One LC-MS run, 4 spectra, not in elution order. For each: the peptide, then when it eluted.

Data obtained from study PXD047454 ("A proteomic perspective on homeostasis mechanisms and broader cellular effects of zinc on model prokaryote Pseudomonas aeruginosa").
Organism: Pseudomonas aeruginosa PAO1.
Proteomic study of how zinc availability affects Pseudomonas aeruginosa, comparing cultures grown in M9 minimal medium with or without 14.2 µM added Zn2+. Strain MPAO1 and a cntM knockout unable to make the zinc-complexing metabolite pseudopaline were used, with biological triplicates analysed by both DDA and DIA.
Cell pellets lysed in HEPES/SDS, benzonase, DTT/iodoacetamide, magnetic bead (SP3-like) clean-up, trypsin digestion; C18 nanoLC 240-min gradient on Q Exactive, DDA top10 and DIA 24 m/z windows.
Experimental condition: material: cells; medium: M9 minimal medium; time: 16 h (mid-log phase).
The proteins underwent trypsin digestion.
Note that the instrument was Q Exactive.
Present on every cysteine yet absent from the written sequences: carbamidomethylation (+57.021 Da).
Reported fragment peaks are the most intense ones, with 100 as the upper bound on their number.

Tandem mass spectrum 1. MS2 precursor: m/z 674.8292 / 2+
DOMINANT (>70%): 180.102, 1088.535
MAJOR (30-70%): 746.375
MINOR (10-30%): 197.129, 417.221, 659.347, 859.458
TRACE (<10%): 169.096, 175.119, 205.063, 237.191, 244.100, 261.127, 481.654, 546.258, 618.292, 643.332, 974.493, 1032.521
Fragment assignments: [(175.119, "y1 +R"), (417.221, "y3 +NQ"), (546.258, "y4 +E"), (659.347, "y5 +L"), (746.375, "y6 +S"), (859.458, "y7 +L"), (974.493, "y8 +D"), (1088.535, "y10 +GG"), (618.292, "y11++ +M[Oxidation]"), (261.127, "b2 +LM[Oxidation]"), (197.129, "b2-CH4SO"), (205.063, "int M[Oxidation]G")]
Peptide: LM[Oxidation]GGDLSLENQR
Certainty: 99%
RT (min): 73.8

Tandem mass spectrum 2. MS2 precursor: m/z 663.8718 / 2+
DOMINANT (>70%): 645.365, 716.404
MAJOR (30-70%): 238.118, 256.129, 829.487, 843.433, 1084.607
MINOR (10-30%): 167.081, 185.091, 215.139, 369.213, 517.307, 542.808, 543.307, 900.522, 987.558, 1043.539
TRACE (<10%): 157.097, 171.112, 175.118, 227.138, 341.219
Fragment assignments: [(175.118, "y1 +R"), (517.307, "y5"), (645.365, "y7 +GA"), (716.404, "y8 +A"), (829.487, "y9 +L"), (900.522, "y10 +A"), (987.558, "y11 +S"), (1084.607, "y12 +P"), (542.808, "y12++"), (215.139, "a2"), (157.097, "int PS-CO"), (167.081, "int PS-H2O"), (171.112, "int GI"), (185.091, "int PS"), (238.118, "int PSA-H2O"), (256.129, "int PSA"), (369.213, "int PSAL"), (543.307, "y12++ 13C")]
Peptide: LEPSALAGATGIAR
Certainty: 99%
RT (min): 105.1

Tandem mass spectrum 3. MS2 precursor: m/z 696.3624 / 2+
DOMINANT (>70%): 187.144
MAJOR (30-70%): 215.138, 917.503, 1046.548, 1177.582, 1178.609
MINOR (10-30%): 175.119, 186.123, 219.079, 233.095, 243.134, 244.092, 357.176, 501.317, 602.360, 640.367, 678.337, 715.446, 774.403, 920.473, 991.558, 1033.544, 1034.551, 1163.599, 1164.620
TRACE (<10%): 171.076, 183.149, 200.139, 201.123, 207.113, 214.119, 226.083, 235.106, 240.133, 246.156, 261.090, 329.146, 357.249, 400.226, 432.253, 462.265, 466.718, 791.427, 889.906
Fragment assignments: [(175.119, "y1 +R"), (246.156, "y2 +A"), (501.317, "y5 +ALA"), (602.360, "y6 +T"), (715.446, "y7 +L"), (917.503, "y9 +SD"), (1046.548, "y10 +E"), (1177.582, "y11 +M"), (215.138, "b2 +TL"), (187.144, "a2"), (233.095, "int ME-CO"), (261.090, "int ME")]
Peptide: TLMESDLTALAAR
Certainty: 99%
Another precursor seems to contribute: QDILEITDLSSR, 2+, precursor 695.36. Ions: b2 244.092, b3 357.176, y4 462.265, y6 678.337, y7 791.427, y8 920.473, y9 1033.544
RT (min): 139.0

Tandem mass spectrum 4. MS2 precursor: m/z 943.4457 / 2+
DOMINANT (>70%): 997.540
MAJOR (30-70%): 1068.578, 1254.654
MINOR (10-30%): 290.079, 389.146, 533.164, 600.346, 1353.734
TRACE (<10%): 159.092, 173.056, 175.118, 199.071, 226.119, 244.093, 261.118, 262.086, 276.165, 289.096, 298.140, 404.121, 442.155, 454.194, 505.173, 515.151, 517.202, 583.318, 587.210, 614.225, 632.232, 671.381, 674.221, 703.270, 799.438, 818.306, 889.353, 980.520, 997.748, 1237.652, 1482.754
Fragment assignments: [(175.118, "y1 +R"), (276.165, "y2 +T"), (600.346, "y5 +PQV"), (671.381, "y6 +A"), (799.438, "y7 +Q"), (997.540, "y9 +PT"), (1068.578, "y10 +A"), (1254.654, "y11 +W"), (1353.734, "y12 +V"), (1482.754, "y13 +E"), (173.056, "b2 +DG"), (244.093, "b3 +A"), (404.121, "b4 +C"), (533.164, "b5 +E"), (632.232, "b6 +V"), (818.306, "b7 +W"), (889.353, "b8 +A"), (583.318, "y5-NH3"), (980.520, "y9-NH3"), (515.151, "b5-H2O"), (614.225, "b6-H2O"), (505.173, "a5"), (226.119, "int PQ"), (262.086, "int CE-CO"), (289.096, "int GAC"), (290.079, "int CE"), (389.146, "int CEV"), (159.092, "immonium W")]
Peptide: DGACEVWAPTQAPQVTR
Certainty: 99%
RT (min): 106.2